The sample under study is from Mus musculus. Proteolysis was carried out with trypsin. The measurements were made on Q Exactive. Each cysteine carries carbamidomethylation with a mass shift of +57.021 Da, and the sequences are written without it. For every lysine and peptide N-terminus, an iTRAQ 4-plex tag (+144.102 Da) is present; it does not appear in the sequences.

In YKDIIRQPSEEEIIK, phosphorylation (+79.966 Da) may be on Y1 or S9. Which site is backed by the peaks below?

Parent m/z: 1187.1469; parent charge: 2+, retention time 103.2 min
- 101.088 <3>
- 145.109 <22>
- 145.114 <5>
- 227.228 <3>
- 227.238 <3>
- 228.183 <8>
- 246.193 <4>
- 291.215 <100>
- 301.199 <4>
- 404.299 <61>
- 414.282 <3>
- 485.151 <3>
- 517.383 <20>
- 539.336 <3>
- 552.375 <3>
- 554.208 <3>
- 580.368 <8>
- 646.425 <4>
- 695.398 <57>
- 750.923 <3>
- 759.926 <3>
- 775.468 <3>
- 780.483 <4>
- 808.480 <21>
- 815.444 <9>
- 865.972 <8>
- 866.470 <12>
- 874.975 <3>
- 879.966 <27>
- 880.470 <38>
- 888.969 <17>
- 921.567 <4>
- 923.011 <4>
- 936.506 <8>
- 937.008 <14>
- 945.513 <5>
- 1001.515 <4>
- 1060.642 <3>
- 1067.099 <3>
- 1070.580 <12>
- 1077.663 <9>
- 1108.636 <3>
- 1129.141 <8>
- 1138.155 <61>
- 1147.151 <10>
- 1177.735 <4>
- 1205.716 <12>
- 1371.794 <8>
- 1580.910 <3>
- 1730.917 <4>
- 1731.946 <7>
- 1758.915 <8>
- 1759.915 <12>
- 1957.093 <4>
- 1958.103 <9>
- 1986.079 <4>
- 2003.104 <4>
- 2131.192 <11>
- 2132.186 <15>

Placement on S9 fits b3 at 695.398, b4 at 808.480 and b7 at 1205.716; placement on Y1 does not. The peptide is YKDIIRQPS[+79.9663]EEEIIK, with the modification on S9.

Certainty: 99%
Labelled peaks: 145.109: cleaved tag; 291.215: y1; 404.299: y2; 517.383: y3; 552.375: a2; 580.368: b2; 646.425: y4; 695.398: b3; 750.923: b10-H3PO4²⁺; 775.468: y5; 780.483: a4; 808.480: b4; 815.444: b11-H3PO4²⁺; 879.966: b12-H3PO4²⁺; 880.470: b12-H3PO4²⁺ isotope; 921.567: b5; 936.506: b13-H3PO4²⁺; 937.008: b13-H3PO4²⁺ isotope; 1060.642: b6-NH3; 1070.580: y8-H3PO4; 1077.663: b6; 1138.155: prec-H3PO4²⁺; 1177.735: a7; 1205.716: b7; 1371.794: b9-H3PO4; 1580.910: y12-H3PO4; 1758.915: b12-H3PO4; 1759.915: b12-H3PO4 isotope